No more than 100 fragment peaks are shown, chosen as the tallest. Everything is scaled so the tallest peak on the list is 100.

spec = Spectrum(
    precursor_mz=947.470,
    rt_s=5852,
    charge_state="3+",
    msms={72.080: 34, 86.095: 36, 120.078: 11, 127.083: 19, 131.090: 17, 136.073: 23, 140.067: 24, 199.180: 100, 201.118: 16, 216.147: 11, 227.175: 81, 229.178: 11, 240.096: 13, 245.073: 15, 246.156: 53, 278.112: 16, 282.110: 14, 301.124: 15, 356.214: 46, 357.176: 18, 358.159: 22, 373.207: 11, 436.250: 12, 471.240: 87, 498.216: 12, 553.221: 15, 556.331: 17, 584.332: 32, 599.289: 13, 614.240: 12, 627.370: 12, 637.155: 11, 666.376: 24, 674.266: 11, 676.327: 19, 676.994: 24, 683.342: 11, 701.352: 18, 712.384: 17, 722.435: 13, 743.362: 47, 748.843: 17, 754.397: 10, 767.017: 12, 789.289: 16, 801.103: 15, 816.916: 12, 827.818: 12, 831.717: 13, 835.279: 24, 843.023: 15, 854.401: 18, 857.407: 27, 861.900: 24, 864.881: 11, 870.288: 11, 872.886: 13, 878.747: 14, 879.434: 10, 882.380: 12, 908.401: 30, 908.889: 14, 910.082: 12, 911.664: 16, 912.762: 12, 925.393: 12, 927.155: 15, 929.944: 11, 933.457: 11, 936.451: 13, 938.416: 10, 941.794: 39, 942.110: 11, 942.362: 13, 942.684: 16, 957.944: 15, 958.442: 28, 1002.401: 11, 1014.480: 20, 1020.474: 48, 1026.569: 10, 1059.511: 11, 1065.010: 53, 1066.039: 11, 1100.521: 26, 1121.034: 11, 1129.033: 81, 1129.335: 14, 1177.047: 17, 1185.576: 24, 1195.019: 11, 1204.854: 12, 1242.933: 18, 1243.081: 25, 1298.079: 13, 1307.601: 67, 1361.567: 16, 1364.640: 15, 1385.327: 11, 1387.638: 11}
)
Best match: LIEDLGATIVAVSDSSGAVYNPDGIDAR + a sodium ion in place of a proton (+21.982 Da) (site open)
Confidence in the match: 0.90
Competing matches: nothing close
Neutral mass: 2839.388 Da
What each peak is: {"72.080": "V immonium", "86.095": "L/I immonium", "136.073": "Y immonium", "199.180": "a2", "227.175": "b2", "245.073": "ED internal", "246.156": "y2", "278.112": "YN internal", "356.214": "b3", "357.176": "DLGA internal", "358.159": "IED internal", "471.240": "b4", "498.216": "PDGID internal", "556.331": "a5", "584.332": "b5", "712.384": "b7", "743.362": "y7", "857.407": "y8", "872.886": "y17^2", "908.401": "y18^2", "941.794": "prec-NH3^3", "957.944": "y19^2", "958.442": "y19^2 13C", "1014.480": "y20^2", "1020.474": "y9", "1065.010": "y21^2", "1100.521": "y22^2", "1129.033": "y23^2", "1177.047": "y24-NH3^2", "1185.576": "y24^2", "1243.081": "y25^2", "1307.601": "y26^2"}

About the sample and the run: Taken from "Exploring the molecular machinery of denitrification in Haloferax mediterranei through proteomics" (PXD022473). Biological source: Haloferax mediterranei ATCC 33500. Sample conditions: strain: R-4 (ATCC 33500); material: membrane fraction (detergent micelles); genotype: wild type; treatment: anaerobic with 50 mM nitrate (denitrifying); time: 6 days anaerobic incubation; medium: 20% salt water with 0.5% yeast extract; extract: Triton X-100 solubilised membrane proteins; method: reversed-phase peptide LC, positive ESI QTOF, Auto MS/MS. The protease here was trypsin. Method used for fragmentation: CID.